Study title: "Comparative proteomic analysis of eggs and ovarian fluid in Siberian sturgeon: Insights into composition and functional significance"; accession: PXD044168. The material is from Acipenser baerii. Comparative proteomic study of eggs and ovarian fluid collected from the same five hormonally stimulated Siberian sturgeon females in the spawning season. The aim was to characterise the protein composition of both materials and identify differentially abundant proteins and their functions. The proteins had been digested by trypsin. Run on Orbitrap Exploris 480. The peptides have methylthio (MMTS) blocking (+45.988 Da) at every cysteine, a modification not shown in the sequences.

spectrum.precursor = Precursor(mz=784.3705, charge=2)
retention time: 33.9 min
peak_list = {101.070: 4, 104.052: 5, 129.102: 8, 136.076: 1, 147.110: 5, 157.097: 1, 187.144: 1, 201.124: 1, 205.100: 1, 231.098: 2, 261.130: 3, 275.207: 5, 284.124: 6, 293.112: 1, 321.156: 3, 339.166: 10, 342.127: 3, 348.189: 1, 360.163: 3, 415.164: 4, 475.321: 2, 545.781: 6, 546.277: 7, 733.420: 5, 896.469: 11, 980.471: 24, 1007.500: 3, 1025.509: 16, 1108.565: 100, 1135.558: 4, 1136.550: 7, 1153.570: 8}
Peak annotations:
y1: 147.11
y2: 275.21
y4: 475.32
y7: 896.47
y8: 1025.51
y9: 1153.57
b3: 284.12
b4: 415.16
y1-H2O: 129.10
y8-H2O: 1007.50
y9-H2O: 1135.56
y9-NH3: 1136.55
Imm-Q: 101.07
Imm-M: 104.05
Imm-Y: 136.08
Best match: [-17.0265]-QATMQEYEETVKK [99%]
Theoretical neutral mass: 1566.7236 Da | Error: +1.8 ppm | Matched intensity: 34% | Bonds covered: 7 of 12 | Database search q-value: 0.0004 | Precursor neutral mass: 1566.726 Da | Order not shown by the fragments: Q1-T3, Y7-E9, T10-V11